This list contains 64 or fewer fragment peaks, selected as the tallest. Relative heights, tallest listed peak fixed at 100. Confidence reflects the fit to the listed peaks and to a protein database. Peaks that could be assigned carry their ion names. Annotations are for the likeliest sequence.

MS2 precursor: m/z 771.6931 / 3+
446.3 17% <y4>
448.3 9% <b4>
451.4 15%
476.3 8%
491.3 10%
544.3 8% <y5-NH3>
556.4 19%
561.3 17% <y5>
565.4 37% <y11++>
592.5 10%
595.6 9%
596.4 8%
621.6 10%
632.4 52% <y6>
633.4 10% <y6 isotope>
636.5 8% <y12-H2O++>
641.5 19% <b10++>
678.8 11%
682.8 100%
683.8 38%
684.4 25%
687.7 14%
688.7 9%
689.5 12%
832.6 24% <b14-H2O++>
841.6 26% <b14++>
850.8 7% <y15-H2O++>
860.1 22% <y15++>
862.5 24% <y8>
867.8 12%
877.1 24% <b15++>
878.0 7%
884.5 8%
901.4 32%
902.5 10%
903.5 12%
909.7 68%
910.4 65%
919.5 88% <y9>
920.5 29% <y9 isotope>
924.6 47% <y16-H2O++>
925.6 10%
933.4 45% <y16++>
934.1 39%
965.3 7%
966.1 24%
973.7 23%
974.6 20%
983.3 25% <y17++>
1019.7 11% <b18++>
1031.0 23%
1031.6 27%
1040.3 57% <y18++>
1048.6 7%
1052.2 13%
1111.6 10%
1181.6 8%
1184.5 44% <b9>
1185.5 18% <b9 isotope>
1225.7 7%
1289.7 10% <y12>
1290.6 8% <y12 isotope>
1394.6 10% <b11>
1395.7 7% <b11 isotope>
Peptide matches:
#1 SFNVFYHEC(cam)PIGTEADVATR (0.99)
Molecular formula: C102H149N27O33S
Intensity explained: 49%
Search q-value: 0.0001
Precursor neutral mass: 2312.057 Da

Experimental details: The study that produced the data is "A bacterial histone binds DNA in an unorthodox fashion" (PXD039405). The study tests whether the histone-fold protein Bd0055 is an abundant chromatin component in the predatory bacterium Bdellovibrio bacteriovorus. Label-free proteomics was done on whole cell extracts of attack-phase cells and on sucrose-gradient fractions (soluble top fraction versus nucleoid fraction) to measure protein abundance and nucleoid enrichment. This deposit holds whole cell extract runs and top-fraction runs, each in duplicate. The sample: organism: Bdellovibrio bacteriovorus; material: cells; extract: sucrose gradient top fraction (soluble cytosolic proteins); method: LTQ Orbitrap Velos, CID, 120 min stepped gradient. The protein sample was treated with trypsin for digestion. Acquired with CID fragmentation. Fragment tolerance: 0.5 m/z.